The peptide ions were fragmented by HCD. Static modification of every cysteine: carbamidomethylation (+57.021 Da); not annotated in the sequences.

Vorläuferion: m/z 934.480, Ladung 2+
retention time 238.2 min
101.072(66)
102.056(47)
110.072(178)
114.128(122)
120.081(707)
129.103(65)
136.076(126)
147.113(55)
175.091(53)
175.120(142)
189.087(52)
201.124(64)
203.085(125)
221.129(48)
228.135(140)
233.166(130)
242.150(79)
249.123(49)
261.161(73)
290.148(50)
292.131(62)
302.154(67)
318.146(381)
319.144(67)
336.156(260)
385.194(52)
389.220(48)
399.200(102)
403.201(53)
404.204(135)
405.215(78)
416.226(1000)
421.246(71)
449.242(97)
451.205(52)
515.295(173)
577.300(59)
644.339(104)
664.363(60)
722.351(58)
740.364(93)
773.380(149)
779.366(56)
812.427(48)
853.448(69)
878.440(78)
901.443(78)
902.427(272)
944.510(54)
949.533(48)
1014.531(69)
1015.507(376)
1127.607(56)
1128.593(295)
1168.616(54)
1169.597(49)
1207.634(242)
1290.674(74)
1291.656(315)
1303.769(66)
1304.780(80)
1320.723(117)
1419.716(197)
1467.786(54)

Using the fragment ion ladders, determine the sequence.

A precursor at m/z 934.480 with charge 2+ means a neutral mass of 1866.945 Da.

y-ion ladder, read starting at the C-terminus, from H2O plus a proton (19.018):
y1 175.120: +156.102 = R
y ion 416.226: +241.106 = a gap, left open
y ion 515.295: +99.069 = V
y ion 644.339: +129.044 = E
y ion 773.380: +129.041 = a mass that would fit E
y ion 902.427: +129.047 = E
y ion 1015.507: +113.080 = L/I
y ion 1128.593: +113.086 = L/I
y ion 1291.656: +163.063 = Y
y ion 1419.716: +128.060 = Q
Subtract the last y ion from the whole peptide (MH+): 448.24 = a gap, left open

b ladder, read from the N-terminal end, beginning with a proton (1.007):
b2 189.087: +188.080 = a gap that could be G + M, or S + T
b3 336.156: +147.069 = F
b4 449.242: +113.086 = L/I
b5 577.300: +128.058 = Q
b6 740.364: +163.064 = Y
b7 853.448: +113.084 = L/I

That gives [188.080 Da]FLQYLLE[129.041 Da]EV[241.106 Da]R; these steps do not settle the rest. I and L are not distinguished.

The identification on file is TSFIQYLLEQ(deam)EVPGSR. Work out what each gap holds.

188.080 = TS (calculated 188.080)
129.041 = Q(deam) (calculated 129.043)
241.106 = PGS (calculated 241.106)
Total: 1866.936 Da calculated, 1866.945 Da from the precursor.

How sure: 0.99
What each peak is: 101.072 (imm(Q)), 102.056 (imm(E)), 120.081 (imm(F)), 136.076 (imm(Y)), 175.120 (y(1)), 189.087 (b(2)), 233.166 (FI-CO internal), 242.150 (IQ internal), 261.161 (FI internal), 292.131 (QY internal), 318.146 (b(3)-H2O), 336.156 (b(3)), 389.220 (FIQ internal), 399.200 (y(4)-NH3), 405.215 (IQY internal), 416.226 (y(4)), 421.246 (a(4)), 449.242 (b(4)), 515.295 (y(5)), 577.300 (b(5)), 644.339 (y(6)), 722.351 (b(6)-H2O), 740.364 (b(6)), 773.380 (y(7)), 853.448 (b(7)), 902.427 (y(8)), 1015.507 (y(9)), 1128.593 (y(10)), 1291.656 (y(11)), 1419.716 (y(12))